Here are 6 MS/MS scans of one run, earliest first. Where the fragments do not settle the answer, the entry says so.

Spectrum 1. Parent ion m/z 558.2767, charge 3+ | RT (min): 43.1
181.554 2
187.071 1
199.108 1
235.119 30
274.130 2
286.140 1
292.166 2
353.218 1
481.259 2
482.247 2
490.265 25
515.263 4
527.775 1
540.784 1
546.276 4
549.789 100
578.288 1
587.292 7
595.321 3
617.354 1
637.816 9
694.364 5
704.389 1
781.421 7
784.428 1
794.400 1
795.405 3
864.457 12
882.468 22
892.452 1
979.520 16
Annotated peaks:
* 617.35 = y7
* 704.39 = y8 +S
Candidate: DGTEGHVTATSSGAGVVK (confidence 0.60)

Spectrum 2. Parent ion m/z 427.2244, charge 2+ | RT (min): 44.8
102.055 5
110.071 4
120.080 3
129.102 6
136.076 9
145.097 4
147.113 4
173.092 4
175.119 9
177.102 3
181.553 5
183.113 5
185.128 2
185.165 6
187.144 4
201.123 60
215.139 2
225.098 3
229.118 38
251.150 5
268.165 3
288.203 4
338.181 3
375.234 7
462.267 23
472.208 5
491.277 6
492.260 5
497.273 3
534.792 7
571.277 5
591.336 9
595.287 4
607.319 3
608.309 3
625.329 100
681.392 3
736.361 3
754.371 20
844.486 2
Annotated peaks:
* 175.12 = y1 +R
* 288.20 = y2 +I
* 375.23 = y3 +S
* 462.27 = y4 +S
* 625.33 = y5 +Y
* 754.37 = y6 +E
* 229.12 = b2 +VE
* 607.32 = y5-H2O
* 608.31 = y5-NH3
* 736.36 = y6-H2O
* 201.12 = a2
* 102.06 = imm. E
* 136.08 = imm. Y
Candidate: VEYSSIR (confidence 0.95)
PTMs: none

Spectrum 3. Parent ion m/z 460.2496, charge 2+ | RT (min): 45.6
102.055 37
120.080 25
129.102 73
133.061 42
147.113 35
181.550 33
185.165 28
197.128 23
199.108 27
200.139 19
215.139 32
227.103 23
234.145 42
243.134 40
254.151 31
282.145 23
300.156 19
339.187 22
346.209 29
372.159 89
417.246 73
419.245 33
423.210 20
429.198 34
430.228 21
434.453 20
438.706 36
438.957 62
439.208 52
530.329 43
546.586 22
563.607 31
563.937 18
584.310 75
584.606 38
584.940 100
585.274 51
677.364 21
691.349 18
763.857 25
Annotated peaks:
* 147.11 = y1 +K
* 346.21 = y3 +AQ
* 417.25 = y4 +A
* 530.33 = y5 +I
* 677.36 = y6 +M[Oxidation]
* 339.19 = y6^2
* 243.13 = b2 +EI
* 129.10 = y1-H2O
* 372.16 = b3-H2O
* 102.06 = a1
* 215.14 = a2
Candidate: EIM[Oxidation]IAAQK (confidence 0.90)
PTMs: oxidation on M3

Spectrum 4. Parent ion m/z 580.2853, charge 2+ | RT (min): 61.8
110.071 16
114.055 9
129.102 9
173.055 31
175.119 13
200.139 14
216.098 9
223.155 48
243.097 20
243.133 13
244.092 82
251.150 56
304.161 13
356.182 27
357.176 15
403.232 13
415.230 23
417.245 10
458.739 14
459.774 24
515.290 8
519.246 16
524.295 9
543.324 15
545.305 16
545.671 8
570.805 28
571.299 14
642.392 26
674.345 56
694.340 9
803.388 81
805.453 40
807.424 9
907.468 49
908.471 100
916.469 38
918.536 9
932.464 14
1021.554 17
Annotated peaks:
* 175.12 = y1 +R
* 304.16 = y2 +E
* 417.25 = y3 +I
* 545.31 = y4 +Q
* 674.35 = y5 +E
* 803.39 = y6 +E
* 916.47 = y7 +L
* 458.74 = y7^2
* 173.06 = b2 +DG
* 244.09 = b3 +A
* 357.18 = b4 +L
* 216.10 = a3
Candidate: DGALEEQIER (confidence 0.98)
PTMs: none | From protein: Nuclear cap-binding protein subunit 1 (Ncbp1, Q3UYV9) | Protein's organism: Mus musculus

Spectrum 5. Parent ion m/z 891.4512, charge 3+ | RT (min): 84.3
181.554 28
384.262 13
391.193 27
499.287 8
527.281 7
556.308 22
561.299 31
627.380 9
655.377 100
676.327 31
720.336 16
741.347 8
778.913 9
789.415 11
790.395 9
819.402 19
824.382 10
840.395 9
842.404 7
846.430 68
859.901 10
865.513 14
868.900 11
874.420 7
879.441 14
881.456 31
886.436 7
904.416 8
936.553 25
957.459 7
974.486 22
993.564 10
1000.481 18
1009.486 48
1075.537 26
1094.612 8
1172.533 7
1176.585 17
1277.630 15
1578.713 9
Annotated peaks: no ion series assigned
Candidate: unidentified

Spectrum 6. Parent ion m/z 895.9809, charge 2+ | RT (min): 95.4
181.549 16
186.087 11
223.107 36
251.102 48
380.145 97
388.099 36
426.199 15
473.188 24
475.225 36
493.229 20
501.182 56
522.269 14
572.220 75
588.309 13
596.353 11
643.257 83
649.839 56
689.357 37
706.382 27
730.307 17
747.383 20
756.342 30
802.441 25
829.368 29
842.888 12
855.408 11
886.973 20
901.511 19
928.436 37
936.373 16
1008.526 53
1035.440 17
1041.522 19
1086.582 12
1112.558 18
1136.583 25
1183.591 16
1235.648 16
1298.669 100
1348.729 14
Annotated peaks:
* 596.35 = y6
* 1008.53 = y9 +PWE
* 1136.58 = y10 +Q
* 1235.65 = y11 +V
* 1348.73 = y12 +L
* 426.20 = b5-NH3
* 886.97 = prec-H2O^2
Candidate: QASGVLVQPWEGPGLPR (confidence 0.90)
PTMs: none | From protein: 2'-5'-oligoadenylate synthase 3 (Oas3, Q8VI93) | Protein's organism: Mus musculus

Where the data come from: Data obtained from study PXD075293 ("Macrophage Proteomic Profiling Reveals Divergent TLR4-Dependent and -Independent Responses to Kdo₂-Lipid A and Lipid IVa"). Biological source: Mus musculus. Immortalized mouse bone-marrow-derived macrophages were stimulated with hexa-acylated Kdo2-lipid A or tetra-acylated lipid IVa extracellularly, by transfection, or by Pam3CSK4 priming followed by transfection (non-canonical inflammasome stimulation), and profiled by label-free proteomics. These runs are a pilot comparing acyloxyacyl hydrolase (AOAH) knockout and wild-type macrophages under double stimulation with Kdo2-lipid A. The sample: strain: immortalized bone-marrow-derived macrophages (iBMDM); material: cells; genotype: wild type; treatment: Pam3CSK4 priming then transfected Kdo2-lipid A (double stimulation); time: 6 h priming then 24 h transfection. Proteins were cut into peptides with trypsin. Fragmentation was carried out by HCD, with LTQ Orbitrap Elite as the instrument.